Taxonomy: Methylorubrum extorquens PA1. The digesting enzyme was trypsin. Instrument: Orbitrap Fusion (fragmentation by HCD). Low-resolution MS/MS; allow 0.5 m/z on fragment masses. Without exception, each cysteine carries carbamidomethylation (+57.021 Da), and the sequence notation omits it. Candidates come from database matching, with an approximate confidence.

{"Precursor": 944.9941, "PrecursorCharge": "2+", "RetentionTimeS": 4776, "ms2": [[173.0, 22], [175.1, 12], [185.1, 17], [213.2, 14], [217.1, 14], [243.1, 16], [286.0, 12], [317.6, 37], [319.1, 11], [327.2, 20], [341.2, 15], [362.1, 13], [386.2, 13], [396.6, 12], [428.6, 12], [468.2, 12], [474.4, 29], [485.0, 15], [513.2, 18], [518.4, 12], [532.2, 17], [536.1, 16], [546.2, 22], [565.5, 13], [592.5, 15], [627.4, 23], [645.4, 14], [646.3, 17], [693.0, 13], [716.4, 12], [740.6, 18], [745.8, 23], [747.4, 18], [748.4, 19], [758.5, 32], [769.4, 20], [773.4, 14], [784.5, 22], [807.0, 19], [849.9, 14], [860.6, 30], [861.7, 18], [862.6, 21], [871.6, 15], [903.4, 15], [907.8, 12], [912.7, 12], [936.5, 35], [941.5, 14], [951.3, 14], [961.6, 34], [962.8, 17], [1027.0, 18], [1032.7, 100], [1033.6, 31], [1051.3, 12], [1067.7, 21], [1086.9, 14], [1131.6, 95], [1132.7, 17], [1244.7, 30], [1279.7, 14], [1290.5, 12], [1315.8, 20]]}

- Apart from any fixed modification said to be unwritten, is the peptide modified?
  No.

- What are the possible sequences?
    VLGGSCAIVATLTGDGEIR | confident

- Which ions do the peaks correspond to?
  y1+ 175.1
b2+ 213.2
b4+ 327.2
y4+ 474.4
b7-H2O+ 627.4
b7+ 645.4
y6+ 646.3
y7+ 747.4
b8+ 758.5
y8+ 860.6
y8+ isotope 861.7
precursor-H2O++ 936.5
y9+ 961.6
y9+ isotope 962.8
y10+ 1032.7
y10+ isotope 1033.6
y11+ 1131.6
y11+ isotope 1132.7
y12+ 1244.7
y13+ 1315.8

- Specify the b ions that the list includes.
  b2, b4, b7 and b8.

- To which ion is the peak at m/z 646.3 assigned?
  Ion y6+ is the peak at m/z 646.3: the last 6 residues (GDGEIR), charge 1+.

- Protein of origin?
  2-dehydropantoate 2-reductase (TK0001_2835, A0A2N9APZ3), residues 122 to 140; it is shared, with other genes numbering 2.